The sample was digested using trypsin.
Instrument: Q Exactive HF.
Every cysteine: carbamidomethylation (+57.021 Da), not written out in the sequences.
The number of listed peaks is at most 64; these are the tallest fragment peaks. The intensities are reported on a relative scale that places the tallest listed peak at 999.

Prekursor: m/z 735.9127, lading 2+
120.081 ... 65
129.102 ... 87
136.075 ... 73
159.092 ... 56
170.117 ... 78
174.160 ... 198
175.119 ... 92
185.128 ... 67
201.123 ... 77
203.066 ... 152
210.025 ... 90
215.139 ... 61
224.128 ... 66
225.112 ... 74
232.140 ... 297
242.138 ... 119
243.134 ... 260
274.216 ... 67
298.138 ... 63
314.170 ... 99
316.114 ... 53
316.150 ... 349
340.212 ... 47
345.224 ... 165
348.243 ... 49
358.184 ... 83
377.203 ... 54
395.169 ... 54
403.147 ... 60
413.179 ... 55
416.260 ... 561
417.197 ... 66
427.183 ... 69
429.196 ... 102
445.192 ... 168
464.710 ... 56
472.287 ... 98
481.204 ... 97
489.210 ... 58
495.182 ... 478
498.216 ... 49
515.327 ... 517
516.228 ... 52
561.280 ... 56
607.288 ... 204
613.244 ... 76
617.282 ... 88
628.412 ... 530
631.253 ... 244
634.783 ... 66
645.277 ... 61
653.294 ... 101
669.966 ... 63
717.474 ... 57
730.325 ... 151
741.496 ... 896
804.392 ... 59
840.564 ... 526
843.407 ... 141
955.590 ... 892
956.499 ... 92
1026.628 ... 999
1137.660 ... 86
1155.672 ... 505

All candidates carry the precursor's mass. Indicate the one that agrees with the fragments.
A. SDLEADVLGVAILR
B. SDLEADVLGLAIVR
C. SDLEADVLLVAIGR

C: SDLEADVLLVAIGR.

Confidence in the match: 99%
What each peak is:
1026.628	y(10)
741.496	y(7)
955.590	y(9)
416.260	y(4)
628.412	y(6)
840.564	y(8)
515.327	y(5)
1155.672	y(11)
316.150	b(3)
232.140	y(2)
243.134	internal LE
631.253	b(6)
445.192	b(4)
345.224	y(3)
203.066	b(2)
730.325	b(7)
843.407	b(8)
429.196	internal DLEA
314.170	internal LEA
175.119	y(1)
956.499	b(9)
1137.660	y(11)-H2O
613.244	b(6)-H2O
427.183	b(4)-H2O
185.128	internal AI
417.197	a(4)
298.138	b(3)-H2O
215.139	internal LE-CO
316.114	internal EAD
516.228	b(5)
498.216	b(5)-H2O